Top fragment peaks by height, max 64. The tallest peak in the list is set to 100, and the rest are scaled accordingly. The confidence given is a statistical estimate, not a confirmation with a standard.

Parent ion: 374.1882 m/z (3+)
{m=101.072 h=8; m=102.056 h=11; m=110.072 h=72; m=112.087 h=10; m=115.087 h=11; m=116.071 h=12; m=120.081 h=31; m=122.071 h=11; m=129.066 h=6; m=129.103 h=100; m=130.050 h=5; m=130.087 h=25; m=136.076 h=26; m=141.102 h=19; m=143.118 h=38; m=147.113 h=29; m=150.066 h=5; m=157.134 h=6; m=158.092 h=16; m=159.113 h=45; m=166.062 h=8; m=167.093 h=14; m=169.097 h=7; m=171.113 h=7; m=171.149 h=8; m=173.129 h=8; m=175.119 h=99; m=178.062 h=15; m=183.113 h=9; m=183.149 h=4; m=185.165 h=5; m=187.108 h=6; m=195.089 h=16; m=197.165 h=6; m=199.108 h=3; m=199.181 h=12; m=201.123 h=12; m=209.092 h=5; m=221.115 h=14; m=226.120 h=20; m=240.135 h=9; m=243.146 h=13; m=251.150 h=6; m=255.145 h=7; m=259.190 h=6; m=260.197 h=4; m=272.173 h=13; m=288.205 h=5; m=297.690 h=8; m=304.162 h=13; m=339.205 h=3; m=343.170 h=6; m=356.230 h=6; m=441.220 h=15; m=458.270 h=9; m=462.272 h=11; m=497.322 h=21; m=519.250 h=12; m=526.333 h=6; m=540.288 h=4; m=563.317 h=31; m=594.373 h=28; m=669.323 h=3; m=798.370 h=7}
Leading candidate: GHKEEVHER
Probability: 99%
Other candidates: none close
PTMs: none
Formula: C46H73N17O16
Error: +0.6 ppm
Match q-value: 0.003
From protein: Ketol-acid reductoisomerase, mitochondrial (ilv-2, P38674)
Protein's organism: Neurospora crassa
Cleavage: one end was not made by the enzyme
Residues the ladder does not order: G1-H2
Marked peaks: 175.12 -> y1 | 110.07 -> immonium H | 195.09 -> b2 | 158.09 -> y1-NH3 | 441.22 -> y3 | 221.12 -> y3++ | 167.09 -> a2 | 304.16 -> y2 | 102.06 -> immonium E | 112.09 -> immonium R-NH3 | 798.37 -> y6 | 540.29 -> y4 | 669.32 -> y5

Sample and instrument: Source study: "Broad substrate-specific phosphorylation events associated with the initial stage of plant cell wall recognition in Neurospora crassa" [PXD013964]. Species of origin: Neurospora crassa. Enzyme: trypsin. Data were collected on Q Exactive.